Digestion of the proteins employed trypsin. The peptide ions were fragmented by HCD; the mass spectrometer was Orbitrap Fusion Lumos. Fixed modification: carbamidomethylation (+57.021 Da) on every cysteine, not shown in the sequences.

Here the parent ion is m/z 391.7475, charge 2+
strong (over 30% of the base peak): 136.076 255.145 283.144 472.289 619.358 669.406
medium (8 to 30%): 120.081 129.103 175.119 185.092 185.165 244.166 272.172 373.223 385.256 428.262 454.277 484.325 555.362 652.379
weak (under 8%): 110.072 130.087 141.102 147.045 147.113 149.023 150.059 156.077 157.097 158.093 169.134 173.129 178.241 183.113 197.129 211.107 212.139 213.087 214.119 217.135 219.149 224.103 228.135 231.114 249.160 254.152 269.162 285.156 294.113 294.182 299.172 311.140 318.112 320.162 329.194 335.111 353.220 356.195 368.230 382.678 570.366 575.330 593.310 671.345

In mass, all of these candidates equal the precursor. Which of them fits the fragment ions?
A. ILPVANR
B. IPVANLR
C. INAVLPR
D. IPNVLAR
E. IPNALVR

Candidate C.

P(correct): 0.99
Peak identities:
- y1-NH3, 158.093
- y1, 175.119
- b2-NH3, 211.107
- b2, 228.135
- y2-NH3, 255.145
- y2, 272.172
- int(NAV), 285.156
- b3, 299.172
- y3-NH3, 368.230
- y3, 385.256
- y4, 484.325
- y5, 555.362
- y6-NH3, 652.379
- y6, 669.406